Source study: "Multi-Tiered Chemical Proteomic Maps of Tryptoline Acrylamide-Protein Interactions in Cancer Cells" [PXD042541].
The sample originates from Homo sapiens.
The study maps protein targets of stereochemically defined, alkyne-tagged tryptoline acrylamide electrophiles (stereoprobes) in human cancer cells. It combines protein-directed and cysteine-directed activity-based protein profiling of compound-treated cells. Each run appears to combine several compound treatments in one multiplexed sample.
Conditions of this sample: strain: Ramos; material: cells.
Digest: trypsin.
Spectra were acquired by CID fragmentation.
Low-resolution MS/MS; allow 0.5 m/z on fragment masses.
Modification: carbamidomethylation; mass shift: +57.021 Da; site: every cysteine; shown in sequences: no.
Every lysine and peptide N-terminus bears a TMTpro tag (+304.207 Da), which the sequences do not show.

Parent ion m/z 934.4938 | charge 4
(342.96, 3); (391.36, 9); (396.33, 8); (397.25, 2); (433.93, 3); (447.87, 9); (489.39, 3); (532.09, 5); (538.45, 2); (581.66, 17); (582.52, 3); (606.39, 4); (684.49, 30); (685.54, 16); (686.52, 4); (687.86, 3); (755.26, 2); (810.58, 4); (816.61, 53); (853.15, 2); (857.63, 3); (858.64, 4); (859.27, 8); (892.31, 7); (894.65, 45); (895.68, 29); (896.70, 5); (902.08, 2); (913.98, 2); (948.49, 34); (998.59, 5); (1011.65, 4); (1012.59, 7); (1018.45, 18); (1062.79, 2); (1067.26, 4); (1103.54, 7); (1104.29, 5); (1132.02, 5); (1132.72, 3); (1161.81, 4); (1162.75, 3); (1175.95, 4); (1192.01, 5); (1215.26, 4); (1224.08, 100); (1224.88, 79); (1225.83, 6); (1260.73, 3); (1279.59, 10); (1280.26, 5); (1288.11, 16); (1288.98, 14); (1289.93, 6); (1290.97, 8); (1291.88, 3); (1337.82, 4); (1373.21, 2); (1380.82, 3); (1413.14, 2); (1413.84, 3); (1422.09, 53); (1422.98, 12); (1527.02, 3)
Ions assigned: 391.36 -> b5^2+, 447.87 -> b6^2+, 581.66 -> b9^2+, 684.49 -> b4, 894.65 -> b6, 895.68 -> b6 iso1, 1062.79 -> b8, 1161.81 -> b9, 1162.75 -> b9 iso1, 1224.08 -> y19^2+, 1279.59 -> y20-NH3^2+, 1288.11 -> y20^2+
Peptide: GPPQPLPAVQPSGPINM(ox)EETRPEGSYFSK
Probability: 90%
Modifications: oxidation on M17; Monoisotopic mass: 3733.9271 Da; Mass error: +5.1 ppm; Source protein: PALM2-AKAP2 fusion protein (PALM2AKAP2, Q9Y2D5); Protein's organism: Homo sapiens; Precursor neutral mass: 3733.946 Da; Stretches of unproven order: G1-Q4, P7-A8, P11-K29